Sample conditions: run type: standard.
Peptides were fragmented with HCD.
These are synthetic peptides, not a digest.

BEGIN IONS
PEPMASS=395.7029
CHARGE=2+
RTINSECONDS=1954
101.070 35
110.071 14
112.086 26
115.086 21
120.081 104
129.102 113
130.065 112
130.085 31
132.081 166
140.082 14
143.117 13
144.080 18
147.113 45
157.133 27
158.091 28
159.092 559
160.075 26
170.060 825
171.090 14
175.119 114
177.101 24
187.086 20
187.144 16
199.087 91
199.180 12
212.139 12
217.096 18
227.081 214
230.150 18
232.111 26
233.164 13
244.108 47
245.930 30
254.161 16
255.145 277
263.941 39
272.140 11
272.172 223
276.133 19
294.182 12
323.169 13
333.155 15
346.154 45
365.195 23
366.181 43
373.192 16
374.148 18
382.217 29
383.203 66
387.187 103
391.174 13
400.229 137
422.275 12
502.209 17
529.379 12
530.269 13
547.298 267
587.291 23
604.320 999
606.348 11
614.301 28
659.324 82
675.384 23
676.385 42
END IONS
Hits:
#1 WGFQPR	high
Modified residues: none
Theoretical neutral mass: 789.3922 Da
Mass error: -1.2 ppm
Bond coverage: 5 of 5
Precursor neutral mass: 789.391 Da
Peak annotations:
| m/z | ion |
|---|---|
| 101.070 | immonium Q |
| 112.086 | immonium R-NH3 |
| 120.081 | immonium F |
| 158.091 | y1-NH3 |
| 159.092 | immonium W |
| 175.119 | y1 |
| 244.108 | b2 |
| 254.161 | y2-H2O |
| 255.145 | y2-NH3 |
| 272.172 | y2 |
| 276.133 | FQ internal |
| 333.155 | GFQ internal |
| 382.217 | y3-H2O |
| 383.203 | y3-NH3 |
| 387.187 | precursor-NH3²⁺ |
| 391.174 | b3 |
| 400.229 | y3 |
| 502.209 | b4-NH3 |
| 530.269 | y4-NH3 |
| 547.298 | y4 |
| 587.291 | y5-NH3 |
| 604.320 | y5 |